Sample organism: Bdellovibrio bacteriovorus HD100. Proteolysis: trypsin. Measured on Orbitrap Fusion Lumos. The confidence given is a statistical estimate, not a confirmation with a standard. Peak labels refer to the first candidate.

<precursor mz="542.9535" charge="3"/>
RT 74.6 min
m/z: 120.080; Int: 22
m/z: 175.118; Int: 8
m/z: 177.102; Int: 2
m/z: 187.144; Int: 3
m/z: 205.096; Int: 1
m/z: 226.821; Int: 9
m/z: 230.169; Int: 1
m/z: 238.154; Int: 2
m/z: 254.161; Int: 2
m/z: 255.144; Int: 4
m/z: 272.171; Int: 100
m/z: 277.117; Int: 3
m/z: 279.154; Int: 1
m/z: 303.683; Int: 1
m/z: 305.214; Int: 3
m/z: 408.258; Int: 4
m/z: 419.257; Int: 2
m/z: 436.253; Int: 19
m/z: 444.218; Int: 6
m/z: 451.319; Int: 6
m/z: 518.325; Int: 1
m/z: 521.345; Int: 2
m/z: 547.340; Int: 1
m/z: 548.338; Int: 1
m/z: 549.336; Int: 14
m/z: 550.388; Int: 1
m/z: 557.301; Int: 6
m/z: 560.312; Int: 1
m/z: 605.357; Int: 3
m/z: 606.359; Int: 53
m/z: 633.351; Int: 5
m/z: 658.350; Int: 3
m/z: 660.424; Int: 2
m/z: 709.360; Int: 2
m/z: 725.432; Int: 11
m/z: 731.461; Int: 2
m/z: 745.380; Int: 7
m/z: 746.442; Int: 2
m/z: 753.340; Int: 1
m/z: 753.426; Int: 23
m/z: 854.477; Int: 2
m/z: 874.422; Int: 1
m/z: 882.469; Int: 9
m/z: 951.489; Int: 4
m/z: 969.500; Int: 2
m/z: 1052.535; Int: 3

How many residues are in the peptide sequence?
Peptide length = 12 residues.

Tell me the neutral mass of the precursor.
A neutral mass of 1625.839 Da follows from (m/z − 1.00728) × 3.

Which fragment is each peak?
175.118 -> y1+; 272.171 -> y2+; 444.218 -> y4+; 557.301 -> y5+; 279.154 -> y5++; 658.350 -> y6+; 745.380 -> y7+; 874.422 -> y8+; 436.253 -> b1+; 549.336 -> b2+; 606.359 -> b3+; 753.426 -> b4+; 882.469 -> b5+; 969.500 -> b6+; 254.161 -> y2-H2O+; 255.144 -> y2-NH3+; 951.489 -> b6-H2O+; 1052.535 -> b7-H2O+; 408.258 -> a1+; 521.345 -> a2+; 725.432 -> a4+; 854.477 -> a5+; 177.102 -> internal-GF-CO; 205.096 -> internal-GF; 277.117 -> internal-FE; 120.080 -> Imm-F; 305.214 -> tag ion

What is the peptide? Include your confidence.
1. [TMTpro]-MLGFESTIGDPR (0.99)

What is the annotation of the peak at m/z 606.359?
m/z 606.359: b3+, the first 3 residues (MLG), charge 1+.

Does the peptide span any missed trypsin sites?
Count: 0.

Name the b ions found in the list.
b1, b2, b3, b4, b5 and b6.